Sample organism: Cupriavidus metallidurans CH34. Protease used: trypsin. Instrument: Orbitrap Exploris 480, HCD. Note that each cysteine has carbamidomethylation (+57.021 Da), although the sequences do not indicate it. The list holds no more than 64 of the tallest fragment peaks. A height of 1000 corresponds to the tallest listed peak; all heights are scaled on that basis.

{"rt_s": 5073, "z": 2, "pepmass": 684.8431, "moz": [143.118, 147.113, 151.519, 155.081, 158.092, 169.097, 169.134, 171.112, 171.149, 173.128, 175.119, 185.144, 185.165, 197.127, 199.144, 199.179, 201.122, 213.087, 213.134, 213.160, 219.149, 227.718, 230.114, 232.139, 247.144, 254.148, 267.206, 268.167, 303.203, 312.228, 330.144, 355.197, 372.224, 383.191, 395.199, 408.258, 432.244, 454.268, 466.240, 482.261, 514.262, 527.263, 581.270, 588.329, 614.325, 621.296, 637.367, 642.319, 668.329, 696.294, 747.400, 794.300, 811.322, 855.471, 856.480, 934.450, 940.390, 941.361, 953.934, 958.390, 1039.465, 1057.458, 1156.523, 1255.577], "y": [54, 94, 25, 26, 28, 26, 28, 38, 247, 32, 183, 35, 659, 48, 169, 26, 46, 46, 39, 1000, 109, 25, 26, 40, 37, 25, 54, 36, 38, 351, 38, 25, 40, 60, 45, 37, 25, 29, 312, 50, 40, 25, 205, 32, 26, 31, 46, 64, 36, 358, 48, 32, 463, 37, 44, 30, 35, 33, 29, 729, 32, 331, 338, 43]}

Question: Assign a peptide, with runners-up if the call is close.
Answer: IVVVFN[+0.9840]DDAYGR
Reliability: very strong, 99%

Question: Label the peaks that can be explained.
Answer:
y1: 175.119
y2: 232.139
y3: 395.199
y4: 466.240
y5: 581.270
y6: 696.294
y7: 811.322
y8: 958.390
y9: 1057.458
y10: 1156.523
b2: 213.160
b3: 312.228
y1-NH3: 158.092
y7-NH3: 794.300
y8-NH3: 941.361
a2: 185.165
int. VV-CO: 171.149
int. VV: 199.144
int. VF-CO: 219.149
int. VF: 247.144

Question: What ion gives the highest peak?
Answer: m/z 213.160 is due to b2, that is, the first 2 residues (IV), charge 1+.

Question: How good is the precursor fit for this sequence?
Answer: The error is -0.4 ppm, given a calculated m/z of 684.8433.

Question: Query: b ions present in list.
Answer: b2 and b3.